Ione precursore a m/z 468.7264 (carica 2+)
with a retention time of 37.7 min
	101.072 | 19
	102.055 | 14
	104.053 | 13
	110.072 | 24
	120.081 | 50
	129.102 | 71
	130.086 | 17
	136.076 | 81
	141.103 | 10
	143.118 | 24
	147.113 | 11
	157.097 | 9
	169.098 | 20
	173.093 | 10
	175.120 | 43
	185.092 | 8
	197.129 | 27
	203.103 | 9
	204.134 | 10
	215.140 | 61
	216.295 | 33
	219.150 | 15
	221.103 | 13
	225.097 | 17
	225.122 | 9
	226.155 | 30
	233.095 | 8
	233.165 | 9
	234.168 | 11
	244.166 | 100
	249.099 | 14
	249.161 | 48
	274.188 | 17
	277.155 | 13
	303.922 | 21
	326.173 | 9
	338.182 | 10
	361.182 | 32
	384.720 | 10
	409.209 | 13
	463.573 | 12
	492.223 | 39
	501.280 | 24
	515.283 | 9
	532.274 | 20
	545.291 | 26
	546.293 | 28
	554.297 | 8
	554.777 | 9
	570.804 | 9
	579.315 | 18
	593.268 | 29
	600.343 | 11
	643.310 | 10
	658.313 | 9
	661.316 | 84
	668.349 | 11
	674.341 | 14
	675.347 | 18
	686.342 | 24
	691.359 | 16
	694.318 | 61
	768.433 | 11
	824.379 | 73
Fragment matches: y1 +R at 175.120, y3 +AD at 361.182, y4 +M at 492.223, y5 +T at 593.268, y6 +T at 694.318, b2-H2O at 225.122, b3-H2O at 326.173, a1 at 102.055, a2 at 215.140, immonium M at 104.053
Top hit: EITTMADR
Estimated confidence: firm
Molecular formula: C37H65N11O15S
Precursor error: +0.0 ppm
Explained intensity: 20%
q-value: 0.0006
From protein: Transcription initiation factor IIB (Gtf2b, P62915)
Protein's organism: Mus musculus
Neutral mass: 935.438 Da
Order taken from the database: E1-I2, A6-D7

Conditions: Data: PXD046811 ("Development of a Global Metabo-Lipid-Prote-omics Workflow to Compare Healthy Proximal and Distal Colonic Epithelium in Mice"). Source organism: Mus musculus. Sample details: genotype: wild type; health: healthy. Proteins were proteolysed with trypsin. The mass spectrometer used was Q Exactive HF-X, with HCD as the fragmentation method.